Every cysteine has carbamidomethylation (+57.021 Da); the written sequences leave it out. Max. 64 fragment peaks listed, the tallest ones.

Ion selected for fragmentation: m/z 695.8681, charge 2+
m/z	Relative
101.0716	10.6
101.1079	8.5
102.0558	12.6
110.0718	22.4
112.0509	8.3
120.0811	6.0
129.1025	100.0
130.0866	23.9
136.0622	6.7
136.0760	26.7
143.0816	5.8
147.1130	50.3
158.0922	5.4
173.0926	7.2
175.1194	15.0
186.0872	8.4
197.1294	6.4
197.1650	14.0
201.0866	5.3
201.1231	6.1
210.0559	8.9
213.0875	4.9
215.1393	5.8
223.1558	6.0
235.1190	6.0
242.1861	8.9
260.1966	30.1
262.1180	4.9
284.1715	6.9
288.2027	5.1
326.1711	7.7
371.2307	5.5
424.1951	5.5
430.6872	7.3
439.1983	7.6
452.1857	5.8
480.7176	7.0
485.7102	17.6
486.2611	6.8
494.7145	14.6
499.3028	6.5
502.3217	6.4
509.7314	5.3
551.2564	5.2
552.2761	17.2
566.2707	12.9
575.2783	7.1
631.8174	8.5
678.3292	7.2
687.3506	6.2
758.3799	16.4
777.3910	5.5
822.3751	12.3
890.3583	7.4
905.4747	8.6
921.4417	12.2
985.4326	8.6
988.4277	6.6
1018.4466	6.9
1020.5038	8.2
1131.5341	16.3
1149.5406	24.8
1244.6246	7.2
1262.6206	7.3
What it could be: {"KIEDKCDEILK": 0.99}
Mass error: +3.1 ppm
Share of listed intensity explained: 50%
Bond coverage: 9 of 10
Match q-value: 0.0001
Source protein: Heat shock protein hsp-1 (hsp-1, P09446)
Residues the ladder does not order: C6-D7
Peak identities:
- y1-18, 129.10
- y1, 147.11
- y2, 260.20
- y9, 1149.54
- y1-17, 130.09
- b9, 1131.53
- b9(2+), 566.27
- Imm-E, 102.06
- b2, 242.19
- y7, 905.47
- a1, 101.11
- y10(2+), 631.82
- y8, 1020.50
- y10, 1262.62
- b10, 1244.62
- y9(2+), 575.28
- b8, 1018.45
- b4, 486.26
- y4, 502.32
- p-17(2+), 687.35
- b3, 371.23
- y6, 777.39
- b8(2+), 509.73

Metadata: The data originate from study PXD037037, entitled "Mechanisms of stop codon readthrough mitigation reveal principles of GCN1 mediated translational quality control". Species listed for the study: Caenorhabditis elegans and Homo sapiens. Enzyme: trypsin. These are HCD spectra acquired on Q Exactive HF.